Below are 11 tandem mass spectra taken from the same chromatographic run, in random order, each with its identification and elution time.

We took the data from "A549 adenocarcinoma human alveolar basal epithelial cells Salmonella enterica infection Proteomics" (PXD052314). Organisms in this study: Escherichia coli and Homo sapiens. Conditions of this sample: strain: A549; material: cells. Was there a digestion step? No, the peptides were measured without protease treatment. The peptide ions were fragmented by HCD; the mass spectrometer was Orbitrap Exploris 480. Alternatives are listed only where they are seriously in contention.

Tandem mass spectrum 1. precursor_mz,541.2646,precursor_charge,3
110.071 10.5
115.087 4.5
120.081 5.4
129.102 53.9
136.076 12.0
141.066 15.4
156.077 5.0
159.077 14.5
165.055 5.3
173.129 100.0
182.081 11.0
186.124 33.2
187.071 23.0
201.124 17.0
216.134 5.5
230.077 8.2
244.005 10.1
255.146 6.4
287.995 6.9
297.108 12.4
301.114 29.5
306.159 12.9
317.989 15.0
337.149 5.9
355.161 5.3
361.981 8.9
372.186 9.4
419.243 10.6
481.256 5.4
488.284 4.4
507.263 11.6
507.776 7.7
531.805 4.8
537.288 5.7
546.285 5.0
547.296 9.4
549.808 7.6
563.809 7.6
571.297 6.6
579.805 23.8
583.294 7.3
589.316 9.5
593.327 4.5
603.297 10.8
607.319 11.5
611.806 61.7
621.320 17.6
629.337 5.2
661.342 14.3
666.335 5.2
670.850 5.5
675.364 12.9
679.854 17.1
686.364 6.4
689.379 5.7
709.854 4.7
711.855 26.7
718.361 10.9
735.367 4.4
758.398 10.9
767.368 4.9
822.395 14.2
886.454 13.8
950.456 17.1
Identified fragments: 306.159: y(2) +RM; 419.243: y(3) +I; 675.364: y(5) +QQ; 822.395: y(6) +M[Oxidation]; 950.456: y(7) +Q; 583.294: y(9)++ +SK; 611.806: y(10)++ +G; 661.342: y(11)++ +V; 718.361: y(12)++ +N; 187.071: b(2) +AD; 301.114: b(3) +N; 758.398: y(6)-CH4SO; 886.454: y(7)-CH4SO; 579.805: y(10)-CH4SO++; 603.297: y(10)-NH3++; 629.337: y(11)-CH4SO++; 686.364: y(12)-CH4SO++; 709.854: y(12)-NH3++; 159.077: a(2)
Sequences that fit: {"ADNVGSKQM[Oxidation]QQIRM": "99%"}
RT: 26.9 min

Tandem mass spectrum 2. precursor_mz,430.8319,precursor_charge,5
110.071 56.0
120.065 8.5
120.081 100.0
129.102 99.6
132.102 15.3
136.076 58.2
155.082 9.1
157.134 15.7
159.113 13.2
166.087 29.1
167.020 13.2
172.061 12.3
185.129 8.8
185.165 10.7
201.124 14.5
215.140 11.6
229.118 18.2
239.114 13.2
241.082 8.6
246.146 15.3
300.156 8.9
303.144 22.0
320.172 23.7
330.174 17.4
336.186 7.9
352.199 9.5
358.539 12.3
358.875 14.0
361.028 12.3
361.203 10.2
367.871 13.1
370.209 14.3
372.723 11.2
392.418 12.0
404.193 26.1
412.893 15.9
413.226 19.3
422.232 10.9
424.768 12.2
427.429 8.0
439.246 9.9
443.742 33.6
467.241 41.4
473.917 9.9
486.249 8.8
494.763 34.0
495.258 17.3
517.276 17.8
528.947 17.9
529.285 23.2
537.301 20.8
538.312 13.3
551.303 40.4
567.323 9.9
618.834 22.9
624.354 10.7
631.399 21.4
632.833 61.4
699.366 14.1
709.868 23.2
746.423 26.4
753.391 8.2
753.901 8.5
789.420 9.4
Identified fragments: 166.087: y(1) +F; 303.144: y(2) +H; 404.193: y(3) +T; 517.276: y(4) +I; 789.420: y(7) +GSK; 443.742: y(8)++ +P; 528.947: y(13)+++; 320.172: b(2) +RY; 467.241: b(3) +F; 494.763: b(7)++; 330.174: b(7)+++; 551.303: b(8)++ +I; 367.871: b(8)+++; 632.833: b(9)++ +Y; 422.232: b(9)+++; 709.868: b(11)++ +PG; 753.391: b(12)++ +S; 486.249: b(7)-NH3++; 439.246: a(3); 427.429: prec-NH3^5; 155.082: internal PG; 215.140: internal IT; 239.114: internal TH; 352.199: internal ITH; 370.209: internal PGSK; 110.071: immonium H; 120.081: immonium F; 136.076: immonium Y; 529.285: y(13)+++ 13C
Sequences that fit: {"RYFVHREIYPGSKITHF": "99%"}
RT: 40.1 min

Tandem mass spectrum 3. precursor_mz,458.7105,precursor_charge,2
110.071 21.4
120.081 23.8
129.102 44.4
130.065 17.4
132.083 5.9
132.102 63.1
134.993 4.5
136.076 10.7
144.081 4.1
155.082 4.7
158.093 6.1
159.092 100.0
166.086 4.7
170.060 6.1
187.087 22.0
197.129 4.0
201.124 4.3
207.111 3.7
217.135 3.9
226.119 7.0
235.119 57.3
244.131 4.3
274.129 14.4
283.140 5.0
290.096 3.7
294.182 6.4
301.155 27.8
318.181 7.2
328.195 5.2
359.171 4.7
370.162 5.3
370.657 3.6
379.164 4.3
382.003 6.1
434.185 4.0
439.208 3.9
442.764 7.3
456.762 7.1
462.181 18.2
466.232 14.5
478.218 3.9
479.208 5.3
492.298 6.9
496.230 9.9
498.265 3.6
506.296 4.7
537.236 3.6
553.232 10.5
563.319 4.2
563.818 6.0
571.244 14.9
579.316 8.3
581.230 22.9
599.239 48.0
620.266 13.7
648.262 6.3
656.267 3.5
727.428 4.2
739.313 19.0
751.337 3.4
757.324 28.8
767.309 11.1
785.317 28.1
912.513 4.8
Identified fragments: 132.102: y(1) +L; 318.181: y(2) +W; 235.119: b(2) +HP; 439.208: b(4) +GF; 496.230: b(5) +G; 599.239: b(6) +C; 785.317: b(7) +W; 274.129: b(3)-H2O; 581.230: b(6)-H2O; 767.309: b(7)-H2O; 571.244: a(6); 757.324: a(7); 155.082: internal PG; 290.096: internal CW; 359.171: internal PGFG; 462.181: internal PGFGC; 648.262: internal PGFGCW; 110.071: immonium H; 120.081: immonium F; 159.092: immonium W
Sequences that fit: {"HPGFGCWL": "99%"}
RT: 69.4 min

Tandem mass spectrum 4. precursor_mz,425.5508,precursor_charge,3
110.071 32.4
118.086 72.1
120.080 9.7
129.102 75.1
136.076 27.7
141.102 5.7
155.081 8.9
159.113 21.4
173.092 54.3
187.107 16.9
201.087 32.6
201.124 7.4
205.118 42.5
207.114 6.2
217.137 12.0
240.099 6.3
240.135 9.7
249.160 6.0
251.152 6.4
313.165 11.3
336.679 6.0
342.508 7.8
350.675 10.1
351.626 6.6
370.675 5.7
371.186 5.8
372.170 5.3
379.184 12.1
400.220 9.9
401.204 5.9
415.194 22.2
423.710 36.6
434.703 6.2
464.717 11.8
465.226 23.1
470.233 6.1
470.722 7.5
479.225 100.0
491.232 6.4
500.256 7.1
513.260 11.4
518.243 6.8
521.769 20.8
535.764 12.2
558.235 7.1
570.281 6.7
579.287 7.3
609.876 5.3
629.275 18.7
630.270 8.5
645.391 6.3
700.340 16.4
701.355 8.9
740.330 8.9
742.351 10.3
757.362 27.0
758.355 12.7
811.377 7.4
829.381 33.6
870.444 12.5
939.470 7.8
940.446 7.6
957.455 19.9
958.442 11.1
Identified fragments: 118.086: y(1) +V; 205.118: y(2) +S; 201.087: b(2) +AE; 400.220: b(4) +KA; 700.340: b(6) +YH; 350.675: b(6)++; 829.381: b(7) +E; 415.194: b(7)++; 957.455: b(8) +Q; 479.225: b(8)++; 535.764: b(9)++ +L; 579.287: b(10)++ +S; 187.107: y(2)-H2O; 465.226: y(8)-NH3++; 811.377: b(7)-H2O; 570.281: b(10)-H2O++; 173.092: a(2); 201.124: internal LS; 372.170: internal AYH; 558.235: internal YHEQ; 110.071: immonium H; 136.076: immonium Y
Sequences that fit: {"AEKAYHEQLSV": "99%"}
RT: 29.9 min

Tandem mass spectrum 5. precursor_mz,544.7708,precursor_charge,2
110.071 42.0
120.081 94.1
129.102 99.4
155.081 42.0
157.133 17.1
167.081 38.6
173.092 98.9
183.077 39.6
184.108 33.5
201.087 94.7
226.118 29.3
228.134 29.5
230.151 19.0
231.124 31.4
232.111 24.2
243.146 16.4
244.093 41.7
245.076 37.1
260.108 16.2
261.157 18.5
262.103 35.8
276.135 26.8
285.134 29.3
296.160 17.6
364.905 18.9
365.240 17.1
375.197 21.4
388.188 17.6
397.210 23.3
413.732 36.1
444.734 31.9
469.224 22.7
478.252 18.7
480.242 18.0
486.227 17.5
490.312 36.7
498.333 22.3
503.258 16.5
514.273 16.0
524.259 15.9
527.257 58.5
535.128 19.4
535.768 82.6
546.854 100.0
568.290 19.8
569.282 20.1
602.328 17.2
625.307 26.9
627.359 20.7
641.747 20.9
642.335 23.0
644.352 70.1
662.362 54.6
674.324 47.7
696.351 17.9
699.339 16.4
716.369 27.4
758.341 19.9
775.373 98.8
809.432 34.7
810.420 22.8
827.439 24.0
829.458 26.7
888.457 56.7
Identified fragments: 262.103: y(2) +QD; 674.324: y(5) +KHF; 775.373: y(6) +T; 388.188: y(6)++; 888.457: y(7) +L; 444.734: y(7)++; 201.087: b(2) +EA; 827.439: b(7); 478.252: b(8)++ +Q; 244.093: y(2)-H2O; 245.076: y(2)-NH3; 758.341: y(6)-NH3; 183.077: b(2)-H2O; 296.160: b(3)-H2O; 397.210: b(4)-H2O; 662.362: b(6)-H2O; 809.432: b(7)-H2O; 810.420: b(7)-NH3; 173.092: a(2); 535.768: prec-H2O++; 230.151: internal TK; 276.135: internal FQ; 285.134: internal HF; 514.273: internal TKHF; 110.071: immonium H; 120.081: immonium F
Sequences that fit: {"EALTKHFQD": "99%"}
RT: 23.9 min

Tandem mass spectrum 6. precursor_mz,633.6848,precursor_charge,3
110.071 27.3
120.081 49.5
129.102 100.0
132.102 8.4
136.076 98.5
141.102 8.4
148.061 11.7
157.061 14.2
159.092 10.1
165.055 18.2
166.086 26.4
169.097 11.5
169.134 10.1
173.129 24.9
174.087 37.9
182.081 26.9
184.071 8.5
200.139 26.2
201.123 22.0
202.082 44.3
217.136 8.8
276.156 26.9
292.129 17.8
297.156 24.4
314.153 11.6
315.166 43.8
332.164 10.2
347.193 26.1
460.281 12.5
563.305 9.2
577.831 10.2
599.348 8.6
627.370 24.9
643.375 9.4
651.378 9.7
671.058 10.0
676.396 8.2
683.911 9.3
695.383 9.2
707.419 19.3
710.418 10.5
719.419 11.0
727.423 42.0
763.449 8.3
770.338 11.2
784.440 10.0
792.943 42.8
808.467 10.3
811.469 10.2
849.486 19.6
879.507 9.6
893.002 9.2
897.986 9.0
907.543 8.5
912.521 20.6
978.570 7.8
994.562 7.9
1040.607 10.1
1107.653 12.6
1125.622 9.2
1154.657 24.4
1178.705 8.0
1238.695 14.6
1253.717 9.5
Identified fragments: 148.061: y(1) +E; 276.156: y(2) +K; 347.193: y(3) +A; 460.281: y(4) +I; 710.418: y(6) +HL; 811.469: y(7) +T; 912.521: y(8) +T; 1040.607: y(9) +K; 1154.657: y(10) +N; 577.831: y(10)++; 1253.717: y(11) +V; 627.370: y(11)++; 683.911: y(12)++ +L; 727.423: y(13)++ +S; 792.943: y(14)++ +M; 849.486: y(15)++ +L; 893.002: y(16)++ +S; 202.082: b(2) +NS; 315.166: b(3) +L; 184.071: b(2)-H2O; 297.156: b(3)-H2O; 174.087: a(2); 173.129: internal SL-CO; 200.139: internal AK; 201.123: internal SL; 314.153: internal SLM-H2O; 332.164: internal SLM; 110.071: immonium H
Sequences that fit: {"NSLMSLVNKTTHLIAKE": "99%"}
RT: 69.3 min

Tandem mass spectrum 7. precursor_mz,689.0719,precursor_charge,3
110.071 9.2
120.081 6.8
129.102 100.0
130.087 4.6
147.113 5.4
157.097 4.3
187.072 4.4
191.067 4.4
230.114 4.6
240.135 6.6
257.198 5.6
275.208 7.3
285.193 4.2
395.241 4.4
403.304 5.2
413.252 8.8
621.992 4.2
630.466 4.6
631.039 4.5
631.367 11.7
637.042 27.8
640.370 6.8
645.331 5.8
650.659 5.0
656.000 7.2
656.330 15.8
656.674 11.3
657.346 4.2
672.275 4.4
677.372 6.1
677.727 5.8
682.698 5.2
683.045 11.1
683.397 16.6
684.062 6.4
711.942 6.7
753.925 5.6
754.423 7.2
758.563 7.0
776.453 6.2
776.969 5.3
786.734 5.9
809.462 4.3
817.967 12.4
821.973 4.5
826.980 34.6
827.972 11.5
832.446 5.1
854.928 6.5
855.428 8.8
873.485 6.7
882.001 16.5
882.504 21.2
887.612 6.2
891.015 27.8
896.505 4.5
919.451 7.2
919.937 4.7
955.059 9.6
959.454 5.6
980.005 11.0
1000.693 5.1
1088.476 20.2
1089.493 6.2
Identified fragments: 147.113: y(1) +K; 275.208: y(2) +K; 403.304: y(3) +K; 630.466: y(5) +KV; 758.563: y(6) +K; 887.612: y(7) +E; 1000.693: y(8) +L; 711.942: y(12)++; 776.453: y(13)++ +E; 826.980: y(14)++ +T; 891.015: y(15)++ +Q; 955.059: y(16)++ +K; 637.042: y(16)+++; 157.097: b(2) +GV; 285.193: b(3) +K; 413.252: b(4) +Q; 130.087: y(1)-NH3; 882.001: y(15)-H2O++; 882.504: y(15)-NH3++; 395.241: b(4)-H2O; 645.331: b(12)-H2O++; 129.102: a(2); 257.198: a(3); 683.397: prec-NH3+++; 230.114: internal QT; 120.081: immonium F
Sequences that fit: {"GVKQTESTSFLEKKVKKK": "99%"}
RT: 20.3 min

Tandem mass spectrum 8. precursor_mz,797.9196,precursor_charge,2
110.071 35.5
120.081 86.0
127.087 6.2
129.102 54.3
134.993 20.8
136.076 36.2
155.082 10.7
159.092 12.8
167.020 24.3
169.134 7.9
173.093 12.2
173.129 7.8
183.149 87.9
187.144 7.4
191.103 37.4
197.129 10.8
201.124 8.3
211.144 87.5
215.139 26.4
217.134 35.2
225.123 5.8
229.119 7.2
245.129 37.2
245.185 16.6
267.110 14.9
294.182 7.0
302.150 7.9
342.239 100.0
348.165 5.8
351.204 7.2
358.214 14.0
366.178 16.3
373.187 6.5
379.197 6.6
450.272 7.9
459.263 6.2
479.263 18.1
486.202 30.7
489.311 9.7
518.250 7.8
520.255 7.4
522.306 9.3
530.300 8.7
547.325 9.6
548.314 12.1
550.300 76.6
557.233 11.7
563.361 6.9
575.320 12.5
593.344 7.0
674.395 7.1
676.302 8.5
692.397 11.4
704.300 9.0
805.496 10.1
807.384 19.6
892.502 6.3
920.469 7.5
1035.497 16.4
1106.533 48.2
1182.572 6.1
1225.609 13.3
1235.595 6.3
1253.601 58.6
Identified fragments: 245.185: y(2) +LL; 342.239: y(3) +P; 489.311: y(4) +F; 267.110: b(2) +HE; 366.178: b(3) +V; 479.263: b(4) +L; 550.300: b(5) +A; 807.384: b(8) +PGC; 920.469: b(9) +L; 1035.497: b(10) +D; 518.250: b(10)++; 1106.533: b(11) +A; 1253.601: b(12) +F; 348.165: b(3)-H2O; 1235.595: b(12)-H2O; 522.306: a(5); 1225.609: a(12); 127.087: internal PG-CO; 155.082: internal PG; 183.149: internal PL-CO; 201.124: internal EV-CO; 211.144: internal PL; 217.134: internal FP-CO; 229.119: internal EV; 245.129: internal FP; 358.214: internal FPL; 486.202: internal PGCLD; 110.071: immonium H; 120.081: immonium F
Sequences that fit: {"HEVLAPGCLDAFPLL": "99%"}
RT: 97.1 min

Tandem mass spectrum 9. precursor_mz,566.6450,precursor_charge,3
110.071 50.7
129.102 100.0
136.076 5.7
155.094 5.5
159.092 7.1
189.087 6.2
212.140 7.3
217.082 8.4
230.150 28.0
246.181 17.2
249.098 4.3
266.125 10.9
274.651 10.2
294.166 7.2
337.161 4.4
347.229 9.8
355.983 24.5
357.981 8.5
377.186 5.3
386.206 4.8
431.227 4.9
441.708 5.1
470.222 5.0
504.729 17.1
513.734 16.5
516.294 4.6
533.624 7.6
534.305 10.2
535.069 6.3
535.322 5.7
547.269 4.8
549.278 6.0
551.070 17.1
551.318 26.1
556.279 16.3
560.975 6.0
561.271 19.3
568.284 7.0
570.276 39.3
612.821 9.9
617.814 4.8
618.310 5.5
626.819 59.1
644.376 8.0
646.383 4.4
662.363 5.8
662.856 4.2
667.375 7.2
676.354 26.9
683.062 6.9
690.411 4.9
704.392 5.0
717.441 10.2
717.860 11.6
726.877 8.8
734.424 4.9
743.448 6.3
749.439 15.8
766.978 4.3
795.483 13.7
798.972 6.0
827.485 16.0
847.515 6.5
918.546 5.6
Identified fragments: 246.181: y(2) +KV; 347.229: y(3) +T; 294.166: b(2) +HR; 431.227: b(3) +H; 568.284: b(4) +H; 377.186: b(6)++ +GQ; 441.708: b(7)++ +E; 470.222: b(8)++ +G; 513.734: b(9)++ +S; 570.276: b(10)++ +I; 626.819: b(11)++ +L; 676.354: b(12)++ +V; 726.877: b(13)++ +T; 504.729: b(9)-H2O++; 561.271: b(10)-H2O++; 617.814: b(11)-H2O++; 618.310: b(11)-NH3++; 560.975: prec-NH3+++; 212.140: internal TK-H2O; 230.150: internal TK; 110.071: immonium H
Sequences that fit: {"HRHHGQEGSILVTKV": "99%"}
RT: 24.5 min

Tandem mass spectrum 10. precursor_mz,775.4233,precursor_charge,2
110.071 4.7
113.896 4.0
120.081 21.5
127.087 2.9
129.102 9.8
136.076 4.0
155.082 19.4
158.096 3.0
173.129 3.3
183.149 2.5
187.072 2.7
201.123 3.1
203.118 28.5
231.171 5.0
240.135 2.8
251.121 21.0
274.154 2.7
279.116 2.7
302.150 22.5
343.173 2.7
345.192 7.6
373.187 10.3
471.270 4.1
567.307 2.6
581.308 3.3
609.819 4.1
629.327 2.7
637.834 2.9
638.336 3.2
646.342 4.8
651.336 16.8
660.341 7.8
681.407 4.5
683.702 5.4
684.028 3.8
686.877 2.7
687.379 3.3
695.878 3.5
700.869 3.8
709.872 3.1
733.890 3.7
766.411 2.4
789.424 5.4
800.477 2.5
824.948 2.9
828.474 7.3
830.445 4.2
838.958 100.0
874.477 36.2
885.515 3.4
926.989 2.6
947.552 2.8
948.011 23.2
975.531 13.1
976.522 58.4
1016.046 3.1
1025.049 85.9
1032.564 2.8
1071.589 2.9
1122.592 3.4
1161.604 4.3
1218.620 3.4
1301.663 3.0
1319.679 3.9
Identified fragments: 231.171: y(2) +VL; 187.072: b(2) +DA; 343.173: b(3) +R; 471.270: b(4) +K; 681.407: b(6) +PL; 828.474: b(7) +F; 975.531: b(8) +F; 1032.564: b(9) +G; 1161.604: b(10) +E; 581.308: b(10)++; 1218.620: b(11) +G; 609.819: b(11)++; 1319.679: b(12) +T; 660.341: b(12)++; 709.872: b(13)++ +V; 1301.663: b(12)-H2O; 651.336: b(12)-H2O++; 700.869: b(13)-H2O++; 800.477: a(7); 947.552: a(8); 766.411: prec-H2O++; 120.081: immonium F
Sequences that fit: {"DARKPLFFGEGTVL": "99%"}
RT: 69.8 min

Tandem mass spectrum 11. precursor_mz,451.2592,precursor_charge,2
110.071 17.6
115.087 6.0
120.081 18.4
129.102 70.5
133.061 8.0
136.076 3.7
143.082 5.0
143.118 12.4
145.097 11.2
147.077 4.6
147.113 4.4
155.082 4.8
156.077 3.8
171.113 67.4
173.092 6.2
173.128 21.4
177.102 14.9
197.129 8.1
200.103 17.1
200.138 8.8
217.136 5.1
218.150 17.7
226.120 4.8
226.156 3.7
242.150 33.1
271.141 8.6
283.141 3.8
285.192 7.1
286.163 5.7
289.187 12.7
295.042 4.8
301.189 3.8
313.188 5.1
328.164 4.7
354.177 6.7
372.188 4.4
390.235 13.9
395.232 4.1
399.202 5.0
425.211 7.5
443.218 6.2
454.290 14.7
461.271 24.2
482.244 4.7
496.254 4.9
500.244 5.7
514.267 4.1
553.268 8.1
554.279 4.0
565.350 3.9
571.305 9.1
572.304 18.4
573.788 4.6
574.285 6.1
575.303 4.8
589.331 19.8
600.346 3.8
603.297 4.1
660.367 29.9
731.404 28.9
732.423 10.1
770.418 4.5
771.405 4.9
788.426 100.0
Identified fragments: 218.150: y(2) +KA; 289.187: y(3) +A; 390.235: y(4) +T; 461.271: y(5) +A; 589.331: y(6) +Q; 660.367: y(7) +A; 731.404: y(8) +A; 788.426: y(9) +G; 171.113: b(2) +LG; 242.150: b(3) +A; 313.188: b(4) +A; 200.138: y(2)-H2O; 572.304: y(6)-NH3; 286.163: y(6)-H2O++; 770.418: y(9)-H2O; 771.405: y(9)-NH3; 143.118: a(2); 285.192: a(4); 115.087: internal AA-CO; 143.082: internal AA; 145.097: internal AT-CO; 155.082: internal AT-H2O; 173.092: internal AT; 200.103: internal AQ; 271.141: internal AAQ; 301.189: internal TAK; 328.164: internal GAAQ; 372.188: internal AQAT
Sequences that fit: {"LGAAQATAKA": "99%"}
RT: 18.7 min